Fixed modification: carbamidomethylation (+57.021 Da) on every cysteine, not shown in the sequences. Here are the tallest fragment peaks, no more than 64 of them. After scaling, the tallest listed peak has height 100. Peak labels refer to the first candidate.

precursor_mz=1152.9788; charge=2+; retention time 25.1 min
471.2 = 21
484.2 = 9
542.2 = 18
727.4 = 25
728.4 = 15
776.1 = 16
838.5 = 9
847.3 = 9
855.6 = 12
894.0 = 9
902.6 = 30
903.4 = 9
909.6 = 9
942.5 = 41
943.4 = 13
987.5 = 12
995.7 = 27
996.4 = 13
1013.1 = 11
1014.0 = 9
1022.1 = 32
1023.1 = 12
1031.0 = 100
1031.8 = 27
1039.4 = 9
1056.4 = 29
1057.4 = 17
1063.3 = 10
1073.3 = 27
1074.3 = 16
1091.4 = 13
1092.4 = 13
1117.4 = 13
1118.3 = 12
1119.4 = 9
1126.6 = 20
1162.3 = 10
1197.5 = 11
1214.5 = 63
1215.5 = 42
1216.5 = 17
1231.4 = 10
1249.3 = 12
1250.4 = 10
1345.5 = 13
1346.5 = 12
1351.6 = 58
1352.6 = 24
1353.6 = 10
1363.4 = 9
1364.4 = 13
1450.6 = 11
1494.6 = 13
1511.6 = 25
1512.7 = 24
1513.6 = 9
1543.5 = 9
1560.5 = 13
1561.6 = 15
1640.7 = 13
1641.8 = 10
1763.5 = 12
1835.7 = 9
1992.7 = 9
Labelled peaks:
ion	m/z
y5	471.2
y6	542.2
y8	727.4
y10	942.5
y11	1056.4
y13	1214.5
y14	1351.6
y15	1511.6
y16	1640.7
y17++	902.6
y19++	995.7
y20++	1031.0
b9	1091.4
b10	1162.3
b11	1249.3
b12	1363.4
b16	1763.5
b19	1992.7
y11-NH3	1039.4
y13-NH3	1197.5
y15-NH3	1494.6
y20-H2O++	1022.1
b5-H2O	484.2
b9-H2O	1073.3
b11-H2O	1231.4
b12-H2O	1345.5
b14-H2O	1560.5
a9	1063.3
y8 M+1	728.4
y10 M+1	943.4
y11 M+1	1057.4
b9-H2O M+1	1074.3
y13 M+1	1215.5
b11 M+1	1250.4
b12-H2O M+1	1346.5
y14 M+1	1352.6
y15 M+1	1512.7
y16 M+1	1641.8
Likeliest peptide: EDAGEYECHASNSQGQASASAK(+8.01)
How sure: 0.99
Monoisotopic mass: 2303.9440 Da
Mass error: -0.4 ppm
Explained intensity: 73%
Bond coverage: 14 of 21
From protein: Insulin-like growth factor-binding protein 7 (IGFBP7, Q16270)
Protein's organism: Homo sapiens
Observed mass: 2303.943 Da

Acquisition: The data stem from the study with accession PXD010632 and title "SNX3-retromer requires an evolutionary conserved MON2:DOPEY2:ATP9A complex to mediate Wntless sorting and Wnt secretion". Species: Homo sapiens. Conditions of this sample: strain: RPE-1; material: cell lysate; extract: GFP nanotrap immunoprecipitation; silac channels: GFP (light), GFP-SNX3 (medium), GFP-SNX12 (heavy). Proteins were proteolysed with trypsin. The fragmentation method was CID, and the measurements were made on LTQ Orbitrap Velos. MS2 resolution: low (0.5 m/z tolerance).